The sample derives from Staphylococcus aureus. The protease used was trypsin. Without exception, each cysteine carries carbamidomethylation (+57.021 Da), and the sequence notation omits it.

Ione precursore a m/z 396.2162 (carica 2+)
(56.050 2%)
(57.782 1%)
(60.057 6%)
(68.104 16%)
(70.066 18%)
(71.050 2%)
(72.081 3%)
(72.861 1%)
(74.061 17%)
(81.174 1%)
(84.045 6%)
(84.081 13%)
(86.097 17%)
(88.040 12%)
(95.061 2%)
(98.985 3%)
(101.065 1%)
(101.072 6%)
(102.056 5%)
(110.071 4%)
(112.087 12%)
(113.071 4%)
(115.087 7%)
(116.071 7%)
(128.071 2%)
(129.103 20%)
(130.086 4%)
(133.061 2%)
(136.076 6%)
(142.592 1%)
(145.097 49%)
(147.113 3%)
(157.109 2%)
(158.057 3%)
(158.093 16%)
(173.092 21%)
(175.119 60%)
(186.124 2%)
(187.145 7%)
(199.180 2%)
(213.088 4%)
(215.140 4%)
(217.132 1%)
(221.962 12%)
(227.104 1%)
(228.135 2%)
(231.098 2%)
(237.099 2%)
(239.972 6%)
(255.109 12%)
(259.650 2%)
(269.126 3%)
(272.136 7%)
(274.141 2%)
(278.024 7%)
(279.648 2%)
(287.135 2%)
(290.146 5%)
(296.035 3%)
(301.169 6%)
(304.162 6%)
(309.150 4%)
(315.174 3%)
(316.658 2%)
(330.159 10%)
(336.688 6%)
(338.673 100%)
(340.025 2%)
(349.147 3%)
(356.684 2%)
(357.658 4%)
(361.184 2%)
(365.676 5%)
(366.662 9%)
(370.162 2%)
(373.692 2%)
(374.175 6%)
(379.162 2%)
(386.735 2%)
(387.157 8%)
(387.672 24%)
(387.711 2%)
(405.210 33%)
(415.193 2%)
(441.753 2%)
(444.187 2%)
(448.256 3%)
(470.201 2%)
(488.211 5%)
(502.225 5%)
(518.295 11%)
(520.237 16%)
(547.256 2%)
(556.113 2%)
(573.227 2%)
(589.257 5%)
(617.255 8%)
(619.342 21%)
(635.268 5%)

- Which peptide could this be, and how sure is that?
  TATITER
ID confidence: high, 99%
Competing matches: none close

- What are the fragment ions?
  a1 = 74.061 | imm. E-H2O = 84.045 | imm. L/I = 86.097 | imm. E = 102.056 | imm. R-NH3 = 112.087 | a2 = 145.097 | y1-H2O = 157.109 | y1-NH3 = 158.093 | b2 = 173.092 | y1 = 175.119 | y4(2+) = 259.650 | b3 = 274.141 | y2-NH3 = 287.135 | y5-H2O(2+) = 301.169 | y2 = 304.162 | y6-H2O(2+) = 336.688 | y3 = 405.210 | y4 = 518.295 | y5 = 619.342